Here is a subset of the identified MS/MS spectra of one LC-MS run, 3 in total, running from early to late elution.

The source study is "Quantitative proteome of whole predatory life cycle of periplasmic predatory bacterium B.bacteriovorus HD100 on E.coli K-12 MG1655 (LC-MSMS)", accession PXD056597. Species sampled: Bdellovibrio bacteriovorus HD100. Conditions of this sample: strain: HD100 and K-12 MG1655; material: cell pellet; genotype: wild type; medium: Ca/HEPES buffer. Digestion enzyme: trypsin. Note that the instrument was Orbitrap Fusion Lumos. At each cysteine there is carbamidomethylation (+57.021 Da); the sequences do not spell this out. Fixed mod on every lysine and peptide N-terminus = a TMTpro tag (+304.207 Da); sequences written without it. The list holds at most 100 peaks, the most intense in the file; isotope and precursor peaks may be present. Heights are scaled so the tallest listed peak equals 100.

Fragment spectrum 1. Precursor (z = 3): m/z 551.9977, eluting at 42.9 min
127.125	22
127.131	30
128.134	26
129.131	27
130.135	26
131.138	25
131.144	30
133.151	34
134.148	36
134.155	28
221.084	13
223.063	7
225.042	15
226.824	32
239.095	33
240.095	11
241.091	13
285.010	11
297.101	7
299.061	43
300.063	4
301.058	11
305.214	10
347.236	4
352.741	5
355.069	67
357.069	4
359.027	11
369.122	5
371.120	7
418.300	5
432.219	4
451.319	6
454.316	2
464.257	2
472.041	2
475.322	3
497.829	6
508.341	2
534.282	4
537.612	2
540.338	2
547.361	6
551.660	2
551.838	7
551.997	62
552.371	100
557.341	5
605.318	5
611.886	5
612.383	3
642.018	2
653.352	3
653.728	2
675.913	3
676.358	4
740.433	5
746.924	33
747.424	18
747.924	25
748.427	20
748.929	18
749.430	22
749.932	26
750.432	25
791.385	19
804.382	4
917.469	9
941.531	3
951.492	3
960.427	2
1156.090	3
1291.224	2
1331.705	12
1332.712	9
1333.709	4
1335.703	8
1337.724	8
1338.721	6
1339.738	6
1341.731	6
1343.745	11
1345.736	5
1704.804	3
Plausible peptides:
- KLGSVEQER, 0.90
What each peak is:
127.125	tag reporter
127.131	tag reporter
128.134	tag reporter
129.131	tag reporter
130.135	tag reporter
131.138	tag reporter
131.144	tag reporter
133.151	tag reporter
134.148	tag reporter
134.155	tag reporter
305.214	tag ion
432.219	y3
454.316	b3²⁺
497.829	b4²⁺
547.361	b5²⁺
551.997	parent³⁺
611.886	b6²⁺
612.383	b6²⁺ isotope
675.913	b7²⁺
740.433	b8²⁺
804.382	y7
917.469	y8

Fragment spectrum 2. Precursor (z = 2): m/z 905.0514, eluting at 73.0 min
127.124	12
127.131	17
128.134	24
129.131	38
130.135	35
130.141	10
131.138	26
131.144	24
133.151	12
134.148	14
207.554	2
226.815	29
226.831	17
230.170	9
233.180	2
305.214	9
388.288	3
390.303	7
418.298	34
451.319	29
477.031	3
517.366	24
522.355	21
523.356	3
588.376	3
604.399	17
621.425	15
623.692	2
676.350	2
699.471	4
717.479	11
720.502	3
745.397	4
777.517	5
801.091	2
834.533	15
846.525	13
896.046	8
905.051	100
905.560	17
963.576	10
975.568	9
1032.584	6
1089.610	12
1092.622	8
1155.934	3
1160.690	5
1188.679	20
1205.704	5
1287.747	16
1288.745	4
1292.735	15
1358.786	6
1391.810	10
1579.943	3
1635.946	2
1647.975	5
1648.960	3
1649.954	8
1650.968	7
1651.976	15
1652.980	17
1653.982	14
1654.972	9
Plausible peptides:
- LVSIEEGGVVAK, 0.99
What each peak is:
127.124	tag reporter
127.131	tag reporter
128.134	tag reporter
129.131	tag reporter
130.135	tag reporter
130.141	tag reporter
131.138	tag reporter
131.144	tag reporter
133.151	tag reporter
134.148	tag reporter
305.214	tag ion
390.303	a1
418.298	b1
451.319	y1
517.366	b2
522.355	y2
523.356	y2 isotope
604.399	b3
621.425	y3
699.471	b4-H2O
717.479	b4
777.517	y5
834.533	y6
846.525	b5
896.046	parent-H2O²⁺
905.051	parent²⁺
905.560	parent²⁺ isotope
963.576	y7
975.568	b6
1032.584	b7
1089.610	b8
1092.622	y8
1160.690	a9
1188.679	b9
1205.704	y9
1287.747	b10
1288.745	b10 isotope
1292.735	y10
1358.786	b11
1391.810	y11

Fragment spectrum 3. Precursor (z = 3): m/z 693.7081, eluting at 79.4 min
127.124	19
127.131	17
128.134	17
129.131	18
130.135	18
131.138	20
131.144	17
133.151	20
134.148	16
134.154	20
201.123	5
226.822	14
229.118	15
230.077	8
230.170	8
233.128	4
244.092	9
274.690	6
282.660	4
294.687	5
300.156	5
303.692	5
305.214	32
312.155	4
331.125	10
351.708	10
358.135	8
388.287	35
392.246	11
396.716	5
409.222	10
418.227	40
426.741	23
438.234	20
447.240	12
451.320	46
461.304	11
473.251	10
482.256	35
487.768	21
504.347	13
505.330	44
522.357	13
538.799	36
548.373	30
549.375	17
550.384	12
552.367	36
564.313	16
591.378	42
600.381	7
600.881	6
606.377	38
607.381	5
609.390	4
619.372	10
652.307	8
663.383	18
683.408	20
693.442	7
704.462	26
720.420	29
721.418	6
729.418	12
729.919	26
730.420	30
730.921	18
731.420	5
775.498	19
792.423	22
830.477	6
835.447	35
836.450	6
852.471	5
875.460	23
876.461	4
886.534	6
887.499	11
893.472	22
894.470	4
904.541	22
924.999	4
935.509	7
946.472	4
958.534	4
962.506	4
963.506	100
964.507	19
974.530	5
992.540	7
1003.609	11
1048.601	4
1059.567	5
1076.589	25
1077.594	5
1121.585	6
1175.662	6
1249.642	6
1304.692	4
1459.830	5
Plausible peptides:
- VCVETVEAGFMTK, 0.99
What each peak is:
127.124	tag reporter
127.131	tag reporter
128.134	tag reporter
129.131	tag reporter
130.135	tag reporter
131.138	tag reporter
131.144	tag reporter
133.151	tag reporter
134.148	tag reporter
134.154	tag reporter
305.214	tag ion
451.320	y1
552.367	y2
564.313	b2
663.383	b3
683.408	y3
792.423	b4
830.477	y4
875.460	b5-H2O
876.461	b5-H2O isotope
887.499	y5
893.472	b5
894.470	b5 isotope
958.534	y6
974.530	b6-H2O
992.540	b6
1121.585	b7
1249.642	b9